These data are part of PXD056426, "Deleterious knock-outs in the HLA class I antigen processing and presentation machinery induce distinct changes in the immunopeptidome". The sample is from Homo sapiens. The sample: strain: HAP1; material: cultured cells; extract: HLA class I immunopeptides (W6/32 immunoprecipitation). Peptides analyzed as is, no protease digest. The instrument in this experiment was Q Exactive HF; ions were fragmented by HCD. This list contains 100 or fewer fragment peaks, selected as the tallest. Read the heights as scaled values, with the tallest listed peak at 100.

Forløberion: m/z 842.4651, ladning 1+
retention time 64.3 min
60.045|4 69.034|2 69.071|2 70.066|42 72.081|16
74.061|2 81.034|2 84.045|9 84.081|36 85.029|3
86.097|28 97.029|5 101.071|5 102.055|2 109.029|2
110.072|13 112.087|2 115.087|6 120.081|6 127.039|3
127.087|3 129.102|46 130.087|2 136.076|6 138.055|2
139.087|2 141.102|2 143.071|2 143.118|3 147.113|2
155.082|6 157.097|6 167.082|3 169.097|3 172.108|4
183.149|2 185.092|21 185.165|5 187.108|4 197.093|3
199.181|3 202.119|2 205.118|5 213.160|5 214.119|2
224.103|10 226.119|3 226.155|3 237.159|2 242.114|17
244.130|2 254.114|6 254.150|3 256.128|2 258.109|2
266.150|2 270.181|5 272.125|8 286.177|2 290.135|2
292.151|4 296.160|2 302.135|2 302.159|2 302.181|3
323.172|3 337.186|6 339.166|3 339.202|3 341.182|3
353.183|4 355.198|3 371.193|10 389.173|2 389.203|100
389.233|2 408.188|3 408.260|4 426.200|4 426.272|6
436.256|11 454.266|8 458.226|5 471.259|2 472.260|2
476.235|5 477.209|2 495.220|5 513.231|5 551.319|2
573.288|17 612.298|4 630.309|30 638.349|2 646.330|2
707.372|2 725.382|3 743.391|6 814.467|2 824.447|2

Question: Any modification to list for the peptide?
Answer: Nope.

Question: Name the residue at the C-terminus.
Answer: V, that is, valine.

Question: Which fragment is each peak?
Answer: y2 205.118; y3 292.151; y4 389.203; y5 476.235; y6 573.288; y7 630.309; y8 743.391; b2 213.160; b3 270.181; b5 454.266; b6 551.319; b7 638.349; b8 725.382; y2-H2O 187.108; y4-H2O 371.193; y5-H2O 458.226; y7-H2O 612.298; b5-H2O 436.256; b8-H2O 707.372; a2 185.165; a5 426.272; precursor-H2O 824.447; internal-GP-CO 127.087; internal-GP 155.082; internal-PS-CO 157.097; internal-PS-H2O 167.082; internal-PS 185.092; internal-GPS-H2O 224.103; internal-GPS 242.114; internal-SPS-H2O 254.114; internal-SPS 272.125; internal-GPSP 339.166; internal-LGPS 355.198; immonium S 60.045; immonium P 70.066; immonium V 72.081; immonium L/I 86.097

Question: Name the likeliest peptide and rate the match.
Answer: VLGPSPSSV
Confidence in the match: 0.99

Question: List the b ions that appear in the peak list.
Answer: b2, b3, b5, b6, b7 and b8.

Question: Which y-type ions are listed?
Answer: y2, y3, y4, y5, y6, y7 and y8.

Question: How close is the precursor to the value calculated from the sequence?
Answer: We calculate m/z 842.4618, so the error is +3.9 ppm.

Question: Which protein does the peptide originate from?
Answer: BAH and coiled-coil domain-containing protein 1 (BAHCC1, Q9P281), residues 1684 to 1692.